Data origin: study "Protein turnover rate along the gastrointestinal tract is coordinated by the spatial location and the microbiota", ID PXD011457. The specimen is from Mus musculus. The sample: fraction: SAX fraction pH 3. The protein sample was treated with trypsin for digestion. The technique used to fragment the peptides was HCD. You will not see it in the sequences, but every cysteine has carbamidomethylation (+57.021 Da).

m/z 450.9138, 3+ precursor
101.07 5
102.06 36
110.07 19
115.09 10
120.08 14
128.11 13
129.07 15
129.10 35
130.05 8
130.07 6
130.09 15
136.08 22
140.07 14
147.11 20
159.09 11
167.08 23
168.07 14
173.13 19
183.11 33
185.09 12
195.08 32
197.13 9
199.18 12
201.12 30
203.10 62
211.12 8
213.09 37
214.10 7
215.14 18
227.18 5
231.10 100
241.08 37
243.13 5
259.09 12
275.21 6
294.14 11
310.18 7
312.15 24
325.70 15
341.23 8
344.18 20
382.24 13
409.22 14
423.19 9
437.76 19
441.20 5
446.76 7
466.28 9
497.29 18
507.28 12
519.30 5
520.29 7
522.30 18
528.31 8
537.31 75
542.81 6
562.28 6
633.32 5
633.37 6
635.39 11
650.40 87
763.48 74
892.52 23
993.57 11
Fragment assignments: 102.06 [a(1)], 129.10 [y(1)-H2O], 130.09 [y(1)-NH3], 136.08 [Y immonium], 147.11 [y(1)], 173.13 [VT-CO internal], 183.11 [VT-H2O internal], 199.18 [LL-CO internal], 201.12 [VT internal], 215.14 [EL-CO internal], 227.18 [LL internal], 231.10 [a(2)], 241.08 [b(2)-H2O], 243.13 [EL internal], 259.09 [b(2)], 310.18 [y(2)], 325.70 [y(5)++], 341.23 [LAR internal], 344.18 [TEL internal], 382.24 [y(6)++], 437.76 [y(7)-H2O++], 441.20 [b(4)-H2O], 446.76 [y(7)++], 466.28 [y(3)], 497.29 [y(8)++], 519.30 [y(4)-H2O], 520.29 [y(4)-NH3], 537.31 [y(4)], 633.37 [y(5)-NH3], 650.40 [y(5)], 763.48 [y(6)], 892.52 [y(7)], 993.57 [y(8)]
Match: EEVTELLARYK, 0.99
Molecular formula: C60H99N15O20 | Mass error: +0.4 ppm | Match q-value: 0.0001 | From protein: DNA-directed RNA polymerases I, II, and III subunit RPABC1 (Polr2e, Q80UW8) | Protein's organism: Mus musculus | Neutral mass: 1349.720 Da | Order taken from the database: none